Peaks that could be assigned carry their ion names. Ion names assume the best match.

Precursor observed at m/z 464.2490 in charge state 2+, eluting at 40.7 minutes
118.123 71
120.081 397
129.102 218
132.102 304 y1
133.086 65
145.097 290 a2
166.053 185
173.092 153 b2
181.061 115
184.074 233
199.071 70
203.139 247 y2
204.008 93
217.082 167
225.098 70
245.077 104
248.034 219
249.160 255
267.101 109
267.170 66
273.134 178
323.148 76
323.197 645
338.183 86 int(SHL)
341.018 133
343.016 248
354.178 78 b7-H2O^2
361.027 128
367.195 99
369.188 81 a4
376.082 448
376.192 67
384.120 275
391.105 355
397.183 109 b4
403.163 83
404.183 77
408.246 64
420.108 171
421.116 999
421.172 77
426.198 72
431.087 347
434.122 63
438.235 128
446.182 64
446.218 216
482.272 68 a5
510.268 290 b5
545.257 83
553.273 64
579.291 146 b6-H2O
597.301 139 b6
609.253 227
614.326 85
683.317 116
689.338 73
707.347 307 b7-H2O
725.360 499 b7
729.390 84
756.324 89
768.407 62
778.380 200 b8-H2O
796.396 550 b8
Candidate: TASHLSQAL
How sure: 0.99
Runners-up: -
Modifications: none | Mass error: +1.4 ppm | Share of listed intensity explained: 30% | Bonds covered: 6 of 8 | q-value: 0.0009 | Source protein: Envoplakin (EVPL, Q92817) | Protein positions: 806-814 | Species: Homo sapiens | Precursor neutral mass: 926.483 Da | Order not shown by the fragments: T1-A2, S3-H4

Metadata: Sample organism: Homo sapiens. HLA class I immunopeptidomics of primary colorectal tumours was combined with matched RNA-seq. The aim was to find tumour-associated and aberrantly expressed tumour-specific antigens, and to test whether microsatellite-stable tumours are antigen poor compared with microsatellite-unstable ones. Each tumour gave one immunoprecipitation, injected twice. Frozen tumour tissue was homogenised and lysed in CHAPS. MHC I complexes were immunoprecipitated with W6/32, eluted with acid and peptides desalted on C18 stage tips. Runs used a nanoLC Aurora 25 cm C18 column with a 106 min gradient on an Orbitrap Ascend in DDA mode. Sample details: material: primary tumor tissue (rectum); clinical group: rectum adenocarcinoma; extract: HLA class I peptides (W6/32 immunoprecipitation). Digestion enzyme: none used. The measurements were made on Orbitrap Ascend.